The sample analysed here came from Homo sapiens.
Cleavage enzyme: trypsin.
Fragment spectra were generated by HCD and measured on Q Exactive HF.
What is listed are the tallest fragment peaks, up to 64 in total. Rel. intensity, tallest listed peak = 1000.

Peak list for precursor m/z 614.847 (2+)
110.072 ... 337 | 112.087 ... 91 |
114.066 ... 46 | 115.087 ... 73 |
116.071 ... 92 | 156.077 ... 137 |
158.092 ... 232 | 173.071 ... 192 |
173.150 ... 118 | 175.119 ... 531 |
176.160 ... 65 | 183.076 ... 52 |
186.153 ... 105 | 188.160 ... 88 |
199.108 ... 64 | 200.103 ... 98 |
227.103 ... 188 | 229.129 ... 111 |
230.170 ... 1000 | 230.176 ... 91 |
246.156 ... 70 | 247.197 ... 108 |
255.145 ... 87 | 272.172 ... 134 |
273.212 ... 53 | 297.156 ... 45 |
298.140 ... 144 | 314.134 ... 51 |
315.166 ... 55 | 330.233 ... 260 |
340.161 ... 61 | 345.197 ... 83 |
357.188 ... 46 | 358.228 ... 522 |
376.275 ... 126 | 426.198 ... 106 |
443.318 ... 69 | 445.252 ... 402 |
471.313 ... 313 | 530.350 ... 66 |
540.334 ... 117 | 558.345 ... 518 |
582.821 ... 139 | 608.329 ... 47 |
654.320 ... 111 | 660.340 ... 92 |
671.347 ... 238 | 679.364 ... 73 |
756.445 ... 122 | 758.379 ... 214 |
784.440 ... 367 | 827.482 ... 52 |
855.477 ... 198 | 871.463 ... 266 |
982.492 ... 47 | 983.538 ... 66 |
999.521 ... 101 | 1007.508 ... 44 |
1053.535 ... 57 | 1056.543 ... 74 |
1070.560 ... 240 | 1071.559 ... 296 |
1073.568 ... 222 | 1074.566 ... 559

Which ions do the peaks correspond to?
112.087 = Imm-R-NH3, 158.092 = y1-NH3, 175.119 = y1, 199.108 = int PE-CO, 200.103 = int AQ, 227.103 = int PE, 229.129 = y2-NH3, 230.170 = whole tag, 246.156 = y2, 298.140 = int PEA, 314.134 = int SPE, 330.233 = a1, 357.188 = y3-NH3, 358.228 = b1, 426.198 = int PEAQ, 443.318 = a2, 445.252 = y4, 471.313 = b2, 530.350 = a3, 540.334 = b3-H2O, 558.345 = b3, 654.320 = y6-NH3, 671.347 = y6, 756.445 = a5, 758.379 = y7, 784.440 = b5, 827.482 = a6, 855.477 = b6, 871.463 = y8, 983.538 = b7

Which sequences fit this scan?
* [+229.1629]-QLSPEAQAR: very strong, 99%